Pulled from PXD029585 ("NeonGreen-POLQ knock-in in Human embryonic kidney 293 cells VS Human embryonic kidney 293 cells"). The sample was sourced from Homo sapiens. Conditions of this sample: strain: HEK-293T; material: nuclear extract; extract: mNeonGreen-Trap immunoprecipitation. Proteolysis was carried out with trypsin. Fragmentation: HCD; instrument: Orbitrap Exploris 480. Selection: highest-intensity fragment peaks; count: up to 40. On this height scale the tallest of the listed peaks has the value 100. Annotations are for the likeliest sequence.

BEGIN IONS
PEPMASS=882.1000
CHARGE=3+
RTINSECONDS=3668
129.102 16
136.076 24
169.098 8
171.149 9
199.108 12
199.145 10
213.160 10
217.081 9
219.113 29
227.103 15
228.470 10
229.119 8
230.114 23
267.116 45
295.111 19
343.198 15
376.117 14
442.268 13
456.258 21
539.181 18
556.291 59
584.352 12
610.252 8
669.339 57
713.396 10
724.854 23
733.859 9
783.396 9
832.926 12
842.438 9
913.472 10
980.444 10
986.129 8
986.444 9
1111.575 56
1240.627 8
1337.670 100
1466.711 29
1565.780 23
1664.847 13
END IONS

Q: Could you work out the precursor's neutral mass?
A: Subtract 1.00728 from the m/z and multiply the result by 3: 2643.278 Da.

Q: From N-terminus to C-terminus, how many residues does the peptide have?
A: The peptide is 23 residues long.

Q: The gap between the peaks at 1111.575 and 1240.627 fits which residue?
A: The gap equals 129.052 and corresponds to glutamate (E), which has a residue mass of 129.043.

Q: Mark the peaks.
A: y4 (456.258), y5 (584.352), y6 (713.396), y7 (842.438), y8 (913.472), y10 (1111.575), y10^2+ (556.291), y11 (1240.627), y12 (1337.670), y12^2+ (669.339), y13 (1466.711), y13^2+ (733.859), y14 (1565.780), y14^2+ (783.396), y15 (1664.847), y15^2+ (832.926), b2 (295.111), b4 (539.181), b8 (980.444), y13-H2O^2+ (724.854), a2 (267.116), internal-VV-CO (171.149), internal-PT (199.108), internal-VV (199.145), internal-IV (213.160), internal-EP (227.103), internal-VE (229.119), internal-TQ (230.114), internal-TQI (343.198), internal-MED (376.117), internal-VTQI (442.268), imm. Y (136.076)

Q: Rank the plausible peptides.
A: YMEDVTQIVVEPEPTAEEKPSPR
Confidence: 99%

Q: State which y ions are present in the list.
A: y4, y5, y6, y7, y8, y10, y11, y12, y13, y14 and y15.

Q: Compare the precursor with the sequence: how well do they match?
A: Error in ppm: +1.7 (calculated m/z 882.0985).